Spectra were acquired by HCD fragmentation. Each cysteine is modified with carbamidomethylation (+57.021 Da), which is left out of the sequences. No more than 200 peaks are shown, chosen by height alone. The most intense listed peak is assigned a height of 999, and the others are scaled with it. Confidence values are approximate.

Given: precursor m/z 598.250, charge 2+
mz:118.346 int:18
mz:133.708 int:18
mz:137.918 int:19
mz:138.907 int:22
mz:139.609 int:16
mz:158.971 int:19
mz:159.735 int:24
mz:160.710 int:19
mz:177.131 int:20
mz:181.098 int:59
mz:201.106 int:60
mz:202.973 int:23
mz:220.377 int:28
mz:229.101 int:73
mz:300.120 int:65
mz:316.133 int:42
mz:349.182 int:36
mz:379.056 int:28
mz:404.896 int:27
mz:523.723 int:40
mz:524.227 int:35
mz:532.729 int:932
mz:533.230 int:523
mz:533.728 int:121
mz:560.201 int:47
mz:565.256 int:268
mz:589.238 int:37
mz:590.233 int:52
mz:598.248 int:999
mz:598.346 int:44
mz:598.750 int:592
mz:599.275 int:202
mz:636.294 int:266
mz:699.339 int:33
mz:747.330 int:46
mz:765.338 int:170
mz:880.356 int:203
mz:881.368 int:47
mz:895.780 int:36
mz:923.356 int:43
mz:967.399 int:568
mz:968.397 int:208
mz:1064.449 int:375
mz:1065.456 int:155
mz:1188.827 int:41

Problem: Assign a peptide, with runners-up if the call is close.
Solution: MPSDEASESSR, probability 0.99

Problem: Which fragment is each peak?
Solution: y3 (349.18) | y5 (565.26) | y6 (636.29) | y7 (765.34) | y8 (880.36) | y9 (967.40) | y10 (1064.45) | y10^2+ (532.73) | b2 (229.10) | b3 (316.13) | b5 (560.20) | y7-H2O (747.33) | y10-H2O^2+ (523.72) | a2 (201.11) | parent-H2O^2+ (589.24) | parent^2+ (598.25) | int PSD (300.12) | y10-H2O^2+ iso1 (524.23) | y10^2+ iso1 (533.23) | y10^2+ iso2 (533.73) | parent^2+ iso1 (598.75) | y9 iso1 (968.40) | y10 iso1 (1065.46)

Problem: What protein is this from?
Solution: Voltage-dependent L-type calcium channel subunit beta-3 (CACNB3, P54284), residues 401 to 411.